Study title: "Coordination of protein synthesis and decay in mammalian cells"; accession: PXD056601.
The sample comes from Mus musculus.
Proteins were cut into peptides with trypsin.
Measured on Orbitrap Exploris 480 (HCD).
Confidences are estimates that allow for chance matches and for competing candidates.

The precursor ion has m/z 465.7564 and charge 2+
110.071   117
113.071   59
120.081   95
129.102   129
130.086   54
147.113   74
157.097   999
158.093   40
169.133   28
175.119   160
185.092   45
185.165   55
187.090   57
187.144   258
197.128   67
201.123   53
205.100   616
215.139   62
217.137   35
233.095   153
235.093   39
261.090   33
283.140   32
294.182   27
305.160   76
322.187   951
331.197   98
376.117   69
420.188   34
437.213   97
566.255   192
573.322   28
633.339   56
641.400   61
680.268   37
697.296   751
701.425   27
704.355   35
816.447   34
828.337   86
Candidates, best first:
1. SPLPVDFR: 0.98
Formula: C43H67N11O12
Precursor error: +1.3 ppm
Matched intensity: 45%
Source protein: AlkB homolog 1, histone H2A dioxygenase (Alkbh1, E0CYA7)
Residues: 185-192
Species: Mus musculus
Annotation:
y1+ 175.119
y2+ 322.187
y3+ 437.213
y5+ 633.339
b2+ 185.092
y1-NH3+ 158.093
y2-NH3+ 305.160
y3-NH3+ 420.188
a2+ 157.097
int. PV-CO 169.133
int. PV 197.128
imm(F) 120.081